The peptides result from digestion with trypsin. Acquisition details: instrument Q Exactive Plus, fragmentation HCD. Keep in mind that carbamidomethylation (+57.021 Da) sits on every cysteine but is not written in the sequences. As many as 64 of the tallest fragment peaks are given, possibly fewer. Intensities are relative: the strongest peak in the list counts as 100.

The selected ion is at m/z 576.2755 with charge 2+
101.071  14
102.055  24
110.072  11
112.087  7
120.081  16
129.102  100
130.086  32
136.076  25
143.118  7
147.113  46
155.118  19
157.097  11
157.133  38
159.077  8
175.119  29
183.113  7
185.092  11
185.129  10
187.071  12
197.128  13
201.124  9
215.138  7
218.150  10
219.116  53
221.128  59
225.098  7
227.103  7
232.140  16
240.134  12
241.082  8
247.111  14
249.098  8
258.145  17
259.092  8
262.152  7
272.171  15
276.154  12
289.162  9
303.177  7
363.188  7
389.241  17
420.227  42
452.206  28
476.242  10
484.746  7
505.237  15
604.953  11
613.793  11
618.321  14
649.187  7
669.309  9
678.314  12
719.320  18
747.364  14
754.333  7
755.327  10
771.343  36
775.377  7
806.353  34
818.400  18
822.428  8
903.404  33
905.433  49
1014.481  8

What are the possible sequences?
M(ox)VSAEISENR - 0.99

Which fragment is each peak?
175.119,y_1
289.162,y_2
505.237,y_4
618.321,y_5
747.364,y_6
818.400,y_7
905.433,y_8
247.111,b_2
183.113,b_2-CH4SO
219.116,a_2
102.055,E immonium
112.087,R-NH3 immonium

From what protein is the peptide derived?
Splicing regulator SDE2 (SDE2, Q6IQ49), residues 182 to 191.

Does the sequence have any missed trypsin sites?
None were missed.